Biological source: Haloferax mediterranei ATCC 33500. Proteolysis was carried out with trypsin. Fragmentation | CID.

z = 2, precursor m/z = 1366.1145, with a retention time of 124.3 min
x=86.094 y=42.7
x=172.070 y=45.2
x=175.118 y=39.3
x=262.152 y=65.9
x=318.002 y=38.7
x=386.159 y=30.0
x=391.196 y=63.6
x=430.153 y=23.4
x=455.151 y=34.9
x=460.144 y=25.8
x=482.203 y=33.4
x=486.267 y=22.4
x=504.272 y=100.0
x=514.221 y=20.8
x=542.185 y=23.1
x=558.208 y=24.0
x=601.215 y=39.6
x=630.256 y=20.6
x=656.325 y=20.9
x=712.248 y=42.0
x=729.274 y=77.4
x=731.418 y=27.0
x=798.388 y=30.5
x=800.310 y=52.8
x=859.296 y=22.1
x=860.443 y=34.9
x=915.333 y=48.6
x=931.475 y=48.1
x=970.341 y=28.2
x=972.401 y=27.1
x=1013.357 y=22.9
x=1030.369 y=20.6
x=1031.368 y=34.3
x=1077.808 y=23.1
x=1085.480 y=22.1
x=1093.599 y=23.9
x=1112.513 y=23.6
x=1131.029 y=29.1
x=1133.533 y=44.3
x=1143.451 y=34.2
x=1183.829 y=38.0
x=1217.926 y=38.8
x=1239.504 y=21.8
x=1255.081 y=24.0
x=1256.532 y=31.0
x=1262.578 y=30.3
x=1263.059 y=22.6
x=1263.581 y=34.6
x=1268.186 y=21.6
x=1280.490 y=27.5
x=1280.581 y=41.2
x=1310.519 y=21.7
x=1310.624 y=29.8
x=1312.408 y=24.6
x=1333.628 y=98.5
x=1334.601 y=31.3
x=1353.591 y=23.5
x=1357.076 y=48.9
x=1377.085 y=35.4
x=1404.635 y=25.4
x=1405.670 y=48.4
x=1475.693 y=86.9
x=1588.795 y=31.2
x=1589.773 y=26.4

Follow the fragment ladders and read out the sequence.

The precursor sits at m/z 1366.1145 with charge 2+, so the neutral mass is 2730.214 Da.

From the C-terminus, the y series, with water plus one proton (19.018) as its origin:
y1 175.118: +156.100 = R
y2 262.152: +87.034 = S
y3 391.196: +129.044 = E
y4 504.272: +113.076 = L/I
y6 731.418: +227.146 = a gap, perhaps A + R, or K + V, or L/I + N, or Q + V
y7 860.443: +129.025 = E
y8 931.475: +71.032 = A
y10 1133.533: +202.058 = a gap, perhaps A + M, or D + S
y11 1262.578: +129.045 = E
y12 1333.628: +71.050 = A
y14 1475.693: +142.065 = a gap consistent with A + A
y15 1588.795: +113.102 = L/I
What is left from the last y ion to MH+: 1142.43 = an unresolved gap

b ions in order from the N-terminus, measured from a proton (1.007):
b? 172.070: +171.063 = a gap, perhaps G + N
b? 601.215: +429.145 = an unresolved gap
b? 729.274: +128.059 = Q
b? 800.310: +71.036 = A
b? 915.333: +115.023 = D
b? 1030.369: +115.036 = D
b? 1143.451: +113.082 = L/I
b? 1256.532: +113.081 = L/I

That gives [171.063 Da][429.145 Da]QADDLL[142.065 Da]AE[202.058 Da]AE[227.146 Da]LESR; these steps do not settle the rest. L = Leu or Ile.

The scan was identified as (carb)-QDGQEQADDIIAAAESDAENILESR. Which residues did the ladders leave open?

(carb)-Q weighs 171.064, for the gap of 171.063.
DGQE weighs 429.150, for the gap of 429.145.
AA weighs 142.074, for the gap of 142.065.
SD weighs 202.059, for the gap of 202.058.
NI weighs 227.127, for the gap of 227.146.
Its calculated mass is 2730.222 Da, and the precursor gives 2730.214.

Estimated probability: 0.90
Fragment ions:
* 86.094 = Imm-L/I
* 172.070 = b1
* 175.118 = y1
* 262.152 = y2
* 391.196 = y3
* 430.153 = int DGQE
* 455.151 = b4-NH3
* 486.267 = y4-H2O
* 504.272 = y4
* 601.215 = b5
* 712.248 = b6-NH3
* 729.274 = b6
* 731.418 = y6
* 800.310 = b7
* 860.443 = y7
* 915.333 = b8
* 931.475 = y8
* 1013.357 = b9-NH3
* 1030.369 = b9
* 1133.533 = y10
* 1143.451 = b10
* 1239.504 = b11-NH3
* 1256.532 = b11
* 1262.578 = y11
* 1263.581 = y11 iso1
* 1280.581 = y24^2
* 1310.519 = b12-NH3
* 1333.628 = y12
* 1404.635 = y13
* 1475.693 = y14
* 1588.795 = y15